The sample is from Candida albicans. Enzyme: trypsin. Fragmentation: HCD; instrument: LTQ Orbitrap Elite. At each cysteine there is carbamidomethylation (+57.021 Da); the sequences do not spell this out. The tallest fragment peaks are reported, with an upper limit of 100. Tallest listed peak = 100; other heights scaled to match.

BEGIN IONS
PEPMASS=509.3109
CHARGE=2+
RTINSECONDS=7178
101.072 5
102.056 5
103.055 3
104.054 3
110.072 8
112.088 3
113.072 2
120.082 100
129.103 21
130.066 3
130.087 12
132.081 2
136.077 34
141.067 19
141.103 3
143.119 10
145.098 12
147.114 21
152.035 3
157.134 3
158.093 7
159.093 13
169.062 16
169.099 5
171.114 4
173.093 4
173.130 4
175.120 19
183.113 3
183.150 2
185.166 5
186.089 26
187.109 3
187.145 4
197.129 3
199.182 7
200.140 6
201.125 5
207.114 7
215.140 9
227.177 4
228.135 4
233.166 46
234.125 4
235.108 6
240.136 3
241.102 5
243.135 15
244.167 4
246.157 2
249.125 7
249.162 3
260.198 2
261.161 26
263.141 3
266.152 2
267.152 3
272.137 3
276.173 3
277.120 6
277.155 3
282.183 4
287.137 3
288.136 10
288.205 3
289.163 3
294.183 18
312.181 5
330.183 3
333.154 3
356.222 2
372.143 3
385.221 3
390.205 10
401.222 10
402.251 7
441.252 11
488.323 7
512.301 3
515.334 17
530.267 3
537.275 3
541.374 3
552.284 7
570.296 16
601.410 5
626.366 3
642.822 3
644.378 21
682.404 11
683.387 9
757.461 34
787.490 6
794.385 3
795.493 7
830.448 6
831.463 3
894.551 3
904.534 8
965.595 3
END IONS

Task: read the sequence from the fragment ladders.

For precursor m/z 509.3109 and charge 2+: neutral mass 1016.607 Da.

y series, read from the C-terminus, beginning at water plus a proton (19.018):
y1 175.120: +156.102 = R
y2 289.163: +114.043 = N
y3 402.251: +113.088 = L/I
y4 515.334: +113.083 = L/I
y5 644.378: +129.044 = E
y6 757.461: +113.083 = L/I
y7 904.534: +147.073 = F
The gap from the last y ion to the whole peptide (MH+) is 113.08, which corresponds to L/I

We match the spectrum to LFLEILNR, calculated mass 1016.602 Da. Note that the steps do not separate L from I.

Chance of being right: 0.99
Matched peaks: E immonium 102.056 | R-NH3 immonium 112.088 | F immonium 120.082 | y1-NH3 158.093 | y1 175.120 | a2 233.166 | b2 261.161 | y2-NH3 272.137 | y2 289.163 | int LEI 356.222 | y3-NH3 385.221 | int FLE 390.205 | y3 402.251 | y4 515.334 | y5-H2O 626.366 | y5 644.378 | y6 757.461 | y7 904.534